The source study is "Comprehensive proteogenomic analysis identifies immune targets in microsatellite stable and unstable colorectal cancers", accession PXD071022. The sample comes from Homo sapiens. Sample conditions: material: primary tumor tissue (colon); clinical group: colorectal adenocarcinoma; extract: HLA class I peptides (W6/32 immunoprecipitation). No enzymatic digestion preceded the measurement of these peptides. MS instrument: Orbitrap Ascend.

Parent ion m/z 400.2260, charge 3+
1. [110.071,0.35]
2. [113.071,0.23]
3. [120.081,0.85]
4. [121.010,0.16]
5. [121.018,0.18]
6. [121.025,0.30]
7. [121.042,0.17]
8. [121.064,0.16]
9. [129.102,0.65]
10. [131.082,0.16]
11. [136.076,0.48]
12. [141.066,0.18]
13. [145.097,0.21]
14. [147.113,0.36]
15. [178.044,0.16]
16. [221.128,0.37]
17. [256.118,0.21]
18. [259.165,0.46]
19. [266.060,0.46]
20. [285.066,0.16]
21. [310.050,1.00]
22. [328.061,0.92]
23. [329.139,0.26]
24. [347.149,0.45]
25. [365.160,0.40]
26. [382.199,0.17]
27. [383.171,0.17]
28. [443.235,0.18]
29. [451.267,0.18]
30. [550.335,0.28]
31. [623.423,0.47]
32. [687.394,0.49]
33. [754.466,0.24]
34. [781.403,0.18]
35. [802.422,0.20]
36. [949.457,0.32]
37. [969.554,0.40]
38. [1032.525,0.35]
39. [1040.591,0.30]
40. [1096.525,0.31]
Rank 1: GTANTMHLLIK
Probability: 0.99
Also possible: none
PTMs: none
Calculated monoisotopic mass: 1197.6540 Da
Precursor error: +1.8 ppm
Backbone bonds with an ion: 5 of 10
Source protein: Rho GTPase-activating protein 18 (ARHGAP18, Q8N392)
Residues the ladder does not order: G1-T2, N4-T5, H7-I10
Explained peaks: 147.113 (y(1)) | 623.423 (y(5)) | 754.466 (y(6)) | 969.554 (y(8)) | 1040.591 (y(9)) | 129.102 (y(1)-H2O) | 141.066 (b(2)-H2O) | 131.082 (a(2)) | 110.071 (imm(H))